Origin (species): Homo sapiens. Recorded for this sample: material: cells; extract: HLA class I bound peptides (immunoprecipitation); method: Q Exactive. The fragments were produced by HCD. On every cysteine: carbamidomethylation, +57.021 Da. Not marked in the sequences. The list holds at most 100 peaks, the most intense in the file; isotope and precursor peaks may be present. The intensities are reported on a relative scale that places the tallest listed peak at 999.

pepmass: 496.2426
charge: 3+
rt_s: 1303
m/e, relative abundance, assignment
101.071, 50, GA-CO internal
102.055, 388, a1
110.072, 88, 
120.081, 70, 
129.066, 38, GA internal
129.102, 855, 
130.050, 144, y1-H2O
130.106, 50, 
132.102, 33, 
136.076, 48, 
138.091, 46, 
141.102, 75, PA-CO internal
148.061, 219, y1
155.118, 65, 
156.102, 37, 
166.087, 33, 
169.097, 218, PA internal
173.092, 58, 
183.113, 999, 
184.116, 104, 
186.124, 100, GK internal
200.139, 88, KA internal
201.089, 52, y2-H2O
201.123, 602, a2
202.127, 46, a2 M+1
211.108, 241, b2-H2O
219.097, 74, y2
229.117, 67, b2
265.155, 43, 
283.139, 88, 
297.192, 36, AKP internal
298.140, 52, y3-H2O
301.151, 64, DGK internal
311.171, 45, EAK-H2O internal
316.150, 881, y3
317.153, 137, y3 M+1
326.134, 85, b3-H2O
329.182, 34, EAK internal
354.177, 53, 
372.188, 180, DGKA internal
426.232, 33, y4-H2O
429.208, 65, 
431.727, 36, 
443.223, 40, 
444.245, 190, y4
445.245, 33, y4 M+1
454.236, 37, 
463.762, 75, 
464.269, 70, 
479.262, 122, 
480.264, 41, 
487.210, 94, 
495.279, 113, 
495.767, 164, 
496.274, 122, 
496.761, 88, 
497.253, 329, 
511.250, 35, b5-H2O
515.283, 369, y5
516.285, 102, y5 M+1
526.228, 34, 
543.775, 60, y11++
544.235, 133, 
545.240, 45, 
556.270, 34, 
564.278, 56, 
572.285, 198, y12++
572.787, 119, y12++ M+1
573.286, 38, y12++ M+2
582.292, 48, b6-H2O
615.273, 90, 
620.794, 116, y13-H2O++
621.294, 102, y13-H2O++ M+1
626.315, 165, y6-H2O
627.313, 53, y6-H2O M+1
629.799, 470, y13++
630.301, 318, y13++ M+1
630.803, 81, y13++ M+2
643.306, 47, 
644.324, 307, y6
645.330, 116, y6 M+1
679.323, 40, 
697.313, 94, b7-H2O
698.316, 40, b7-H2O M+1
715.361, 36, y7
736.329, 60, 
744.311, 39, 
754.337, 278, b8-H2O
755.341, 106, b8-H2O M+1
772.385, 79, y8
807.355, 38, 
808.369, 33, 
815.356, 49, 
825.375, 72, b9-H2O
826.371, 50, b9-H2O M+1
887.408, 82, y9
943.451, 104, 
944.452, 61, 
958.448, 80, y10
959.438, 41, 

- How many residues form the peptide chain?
  A total of 15 residues.

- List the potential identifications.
  EVDGKADGAEAKPAE, probability 99%

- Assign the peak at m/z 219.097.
  m/z 219.097 represents y2, namely the last 2 residues (AE), charge 1+.

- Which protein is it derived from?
  Myosin-9 (MYH9, P35579), residues 1946 to 1960.

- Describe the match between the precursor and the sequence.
  The calculated m/z comes out at 496.2388, for an error of +7.6 ppm.